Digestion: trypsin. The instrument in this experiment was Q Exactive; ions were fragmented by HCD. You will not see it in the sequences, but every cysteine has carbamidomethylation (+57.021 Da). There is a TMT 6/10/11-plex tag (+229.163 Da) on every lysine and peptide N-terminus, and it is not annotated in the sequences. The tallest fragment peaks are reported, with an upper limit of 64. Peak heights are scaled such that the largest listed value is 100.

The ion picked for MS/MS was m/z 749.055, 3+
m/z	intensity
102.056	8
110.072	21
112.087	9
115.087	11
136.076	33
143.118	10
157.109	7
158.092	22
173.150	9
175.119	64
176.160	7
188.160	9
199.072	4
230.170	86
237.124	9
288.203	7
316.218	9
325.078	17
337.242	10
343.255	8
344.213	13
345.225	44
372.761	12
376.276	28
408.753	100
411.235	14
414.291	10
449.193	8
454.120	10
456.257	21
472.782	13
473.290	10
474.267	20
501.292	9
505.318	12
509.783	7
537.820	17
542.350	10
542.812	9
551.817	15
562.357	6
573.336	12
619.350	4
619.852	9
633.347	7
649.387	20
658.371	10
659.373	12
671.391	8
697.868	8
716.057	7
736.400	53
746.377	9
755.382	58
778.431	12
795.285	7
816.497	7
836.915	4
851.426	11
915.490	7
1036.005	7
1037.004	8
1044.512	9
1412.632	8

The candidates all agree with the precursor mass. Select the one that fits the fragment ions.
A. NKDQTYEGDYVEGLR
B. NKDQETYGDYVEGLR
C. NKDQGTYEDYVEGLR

C fits best. Looking at matched b and y ions, we get 15 for A, 15 for B and 17 for C.

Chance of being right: 99%
What each peak is:
m/z 102.06: imm E
m/z 112.09: imm R-NH3
m/z 136.08: imm Y
m/z 157.11: y1-H2O
m/z 158.09: y1-NH3
m/z 175.12: y1
m/z 230.17: intact tag
m/z 288.20: y2
m/z 316.22: a1
m/z 344.21: b1
m/z 345.23: y3
m/z 408.75: b3 2+
m/z 456.26: y4-H2O
m/z 472.78: b4 2+
m/z 473.29: int(KD)
m/z 474.27: y4
m/z 501.29: b5 2+
m/z 542.81: b6-H2O 2+
m/z 551.82: b6 2+
m/z 573.34: y5
m/z 633.35: b7 2+
m/z 658.37: int(KDQG)
m/z 697.87: b8 2+
m/z 736.40: y6
m/z 746.38: b9-H2O 2+
m/z 755.38: b9 2+
m/z 816.50: b3
m/z 836.92: b10 2+
m/z 851.43: y7
m/z 1412.63: y12-NH3